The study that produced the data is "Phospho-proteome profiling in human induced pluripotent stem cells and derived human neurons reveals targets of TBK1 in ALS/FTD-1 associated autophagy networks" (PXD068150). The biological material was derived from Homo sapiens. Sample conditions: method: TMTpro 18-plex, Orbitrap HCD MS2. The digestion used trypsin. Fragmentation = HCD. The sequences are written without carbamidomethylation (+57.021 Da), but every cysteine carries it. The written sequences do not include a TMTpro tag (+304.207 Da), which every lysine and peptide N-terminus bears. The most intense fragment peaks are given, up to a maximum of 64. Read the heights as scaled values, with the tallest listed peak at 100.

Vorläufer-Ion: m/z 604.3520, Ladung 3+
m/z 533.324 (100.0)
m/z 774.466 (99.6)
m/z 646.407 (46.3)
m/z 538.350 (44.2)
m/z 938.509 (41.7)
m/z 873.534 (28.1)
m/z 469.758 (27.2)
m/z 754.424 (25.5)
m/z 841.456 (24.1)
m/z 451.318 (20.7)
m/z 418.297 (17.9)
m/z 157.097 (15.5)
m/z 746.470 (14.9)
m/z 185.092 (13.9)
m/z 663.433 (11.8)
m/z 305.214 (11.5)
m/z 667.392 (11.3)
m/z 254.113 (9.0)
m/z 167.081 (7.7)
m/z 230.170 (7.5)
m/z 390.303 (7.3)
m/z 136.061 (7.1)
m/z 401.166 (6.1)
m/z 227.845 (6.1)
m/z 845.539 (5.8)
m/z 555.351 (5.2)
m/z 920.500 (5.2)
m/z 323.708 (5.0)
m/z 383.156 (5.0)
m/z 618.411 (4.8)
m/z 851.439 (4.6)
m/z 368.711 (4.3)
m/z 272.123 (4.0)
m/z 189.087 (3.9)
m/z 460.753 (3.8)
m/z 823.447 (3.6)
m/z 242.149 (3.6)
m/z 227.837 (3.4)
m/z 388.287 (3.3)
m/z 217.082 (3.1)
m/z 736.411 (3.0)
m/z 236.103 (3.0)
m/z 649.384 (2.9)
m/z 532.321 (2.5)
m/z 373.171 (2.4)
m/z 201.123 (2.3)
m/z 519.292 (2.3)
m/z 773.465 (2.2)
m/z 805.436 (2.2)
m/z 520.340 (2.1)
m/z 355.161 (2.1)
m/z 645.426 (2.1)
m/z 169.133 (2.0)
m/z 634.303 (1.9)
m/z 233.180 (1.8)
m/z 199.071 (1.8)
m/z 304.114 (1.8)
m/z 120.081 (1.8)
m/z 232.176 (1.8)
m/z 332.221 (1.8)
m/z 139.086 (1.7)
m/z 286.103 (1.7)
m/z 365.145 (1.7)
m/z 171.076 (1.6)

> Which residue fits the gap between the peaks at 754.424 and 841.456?
The observed gap, 87.032, agrees with the residue mass of serine (S), 87.032.

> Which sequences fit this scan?
- IDLQVPSSESK (prob. 99%)

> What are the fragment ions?
int. PS-28 = 157.097; int. PS-18 = 167.081; int. PS = 185.092; int. SE-28 = 189.087; int. SE-18 = 199.071; int. SE = 217.082; int. LQ = 242.149; int. PSS-18 = 254.113; int. PSS = 272.123; int. SSE-18 = 286.103; int. SSE = 304.114; whole tag = 305.214; y4-18^2+ = 368.711; a1 = 390.303; int. PSSE = 401.166; b1 = 418.297; y1 = 451.318; y6-18^2+ = 460.753; y6^2+ = 469.758; y7^2+ = 519.292; y2-18 = 520.340; b2 = 533.324; y2 = 538.350; a3 = 618.411; b3 = 646.407; y3-18 = 649.384; y3 = 667.392; y4-18 = 736.411; a4 = 746.470; y4 = 754.424; b4 = 774.466; y5-18 = 823.447; y5 = 841.456; a5 = 845.539; b5 = 873.534; y6-18 = 920.500; y6 = 938.509

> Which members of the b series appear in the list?
b1, b2, b3, b4 and b5.

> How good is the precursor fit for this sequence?
The m/z calculates to 604.3517, so the error is +0.5 ppm.

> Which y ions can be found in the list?
y1, y2, y3, y4, y5, y6 and y7.

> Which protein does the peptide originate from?
RNA polymerase-associated protein RTF1 homolog (RTF1, Q92541), residues 668 to 678.